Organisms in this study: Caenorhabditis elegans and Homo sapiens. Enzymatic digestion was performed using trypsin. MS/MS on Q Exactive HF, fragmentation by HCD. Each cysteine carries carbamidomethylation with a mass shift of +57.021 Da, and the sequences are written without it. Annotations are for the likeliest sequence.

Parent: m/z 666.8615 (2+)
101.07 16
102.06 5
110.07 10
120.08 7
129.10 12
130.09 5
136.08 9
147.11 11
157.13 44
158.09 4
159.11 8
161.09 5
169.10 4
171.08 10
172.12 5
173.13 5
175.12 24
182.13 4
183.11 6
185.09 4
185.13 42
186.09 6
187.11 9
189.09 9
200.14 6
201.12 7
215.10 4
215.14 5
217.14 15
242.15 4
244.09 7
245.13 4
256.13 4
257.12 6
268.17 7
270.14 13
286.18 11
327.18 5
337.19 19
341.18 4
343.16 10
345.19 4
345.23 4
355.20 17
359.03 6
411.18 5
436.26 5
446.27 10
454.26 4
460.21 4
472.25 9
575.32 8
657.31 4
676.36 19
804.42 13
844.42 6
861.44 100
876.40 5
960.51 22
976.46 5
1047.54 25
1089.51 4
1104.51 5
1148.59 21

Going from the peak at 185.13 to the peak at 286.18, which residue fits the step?
The peaks are 101.05 apart, matching threonine (T) with residue mass 101.05.

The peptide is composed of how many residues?
It contains 13 residues.

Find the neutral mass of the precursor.
The m/z less the proton mass (1.00728), all multiplied by 2, is 1331.708 Da.

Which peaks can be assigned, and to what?
mz,ion
101.07,imm. Q
102.06,imm. E
157.13,a2
158.09,y1-NH3
159.11,int SV-CO
161.09,int TS-CO
169.10,int SV-H2O
171.08,int TS-H2O
175.12,y1
185.13,b2
186.09,int GQ
187.11,int SV
189.09,int TS
215.14,int LT
268.17,b3-H2O
286.18,b3
345.23,y3
355.20,b4-H2O
446.27,y4
454.26,b5-H2O
575.32,y5
676.36,y6
804.42,y7
844.42,y8-NH3
861.44,y8
960.51,y9
1047.54,y10
1148.59,y11

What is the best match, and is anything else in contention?
ALTSVGQTETAVR (confidence 99%)

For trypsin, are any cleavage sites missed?
No, none.

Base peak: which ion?
Peak at m/z 861.44, assigned y8: the last 8 residues (GQTETAVR), charge 1+.

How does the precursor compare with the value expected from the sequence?
Error +3.0 ppm vs. calculated m/z 666.8595.